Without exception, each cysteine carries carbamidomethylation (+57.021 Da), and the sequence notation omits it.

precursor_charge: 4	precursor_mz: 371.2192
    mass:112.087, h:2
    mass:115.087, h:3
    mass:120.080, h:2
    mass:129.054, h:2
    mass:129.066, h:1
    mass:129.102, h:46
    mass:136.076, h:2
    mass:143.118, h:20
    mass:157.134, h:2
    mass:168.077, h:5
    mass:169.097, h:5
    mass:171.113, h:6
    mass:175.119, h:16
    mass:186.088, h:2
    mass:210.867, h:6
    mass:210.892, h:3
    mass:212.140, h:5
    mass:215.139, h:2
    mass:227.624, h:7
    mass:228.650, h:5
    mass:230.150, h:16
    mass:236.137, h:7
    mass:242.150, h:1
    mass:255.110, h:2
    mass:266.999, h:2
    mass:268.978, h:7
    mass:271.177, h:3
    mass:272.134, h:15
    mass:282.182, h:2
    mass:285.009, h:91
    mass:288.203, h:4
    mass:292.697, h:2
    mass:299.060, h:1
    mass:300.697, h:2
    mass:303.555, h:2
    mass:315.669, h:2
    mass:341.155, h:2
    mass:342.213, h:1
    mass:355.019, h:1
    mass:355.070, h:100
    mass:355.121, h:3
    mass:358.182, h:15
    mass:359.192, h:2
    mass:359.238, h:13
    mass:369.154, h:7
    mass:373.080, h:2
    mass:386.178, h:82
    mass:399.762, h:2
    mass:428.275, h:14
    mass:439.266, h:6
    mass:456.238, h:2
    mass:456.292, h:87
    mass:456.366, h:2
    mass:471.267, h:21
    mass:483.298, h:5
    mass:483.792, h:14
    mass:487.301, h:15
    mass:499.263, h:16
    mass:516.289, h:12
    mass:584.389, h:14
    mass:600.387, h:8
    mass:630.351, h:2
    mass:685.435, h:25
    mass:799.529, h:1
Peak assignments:
* 175.119 = y(1)+ +R
* 288.203 = y(2)+ +I
* 359.238 = y(3)+ +A
* 456.292 = y(4)+ +P
* 228.650 = y(4)++
* 584.389 = y(5)+ +K
* 292.697 = y(5)++
* 685.435 = y(6)+ +T
* 399.762 = y(7)++ +I
* 428.275 = y(8)++ +G
* 272.134 = b(2)+ +RD
* 386.178 = b(3)+ +N
* 499.263 = b(4)+ +I
* 271.177 = y(2)-NH3+
* 342.213 = y(3)-NH3+
* 439.266 = y(4)-NH3+
* 483.298 = y(9)-H2O++
* 483.792 = y(9)-NH3++
* 255.110 = b(2)-NH3+
* 369.154 = b(3)-NH3+
* 358.182 = a(3)+
* 471.267 = a(4)+
* 143.118 = int. GI-CO
* 169.097 = int. PA
* 171.113 = int. GI
* 186.088 = int. QG
* 212.140 = int. TK-H2O
* 215.139 = int. IT
* 230.150 = int. TK
* 242.150 = int. IQ
* 282.182 = int. PAI
* 112.087 = imm R-NH3
Interpretation: RDNIQGITKPAIR
Assignment confidence: confident
Formula: C63H112N22O19; Calculated monoisotopic mass: 1480.8474 Da; Mass error: +0.2 ppm; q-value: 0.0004; Source protein: Histone H4 (H4C1, P62805); Position in protein: 24-36; Protein's organism: Homo sapiens; Precursor neutral mass: 1480.848 Da; Cleavage: one end was not made by the enzyme

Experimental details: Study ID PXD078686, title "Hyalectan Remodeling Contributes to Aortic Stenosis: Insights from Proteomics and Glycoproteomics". The sample comes from Homo sapiens. Recorded for this sample: material: aortic valve leaflet; extract: 4 M guanidine hydrochloride extract (core matrisome), deglycosylated. Proteins were digested with trypsin. Fragmentation by HCD; spectra measured on Q Exactive HF.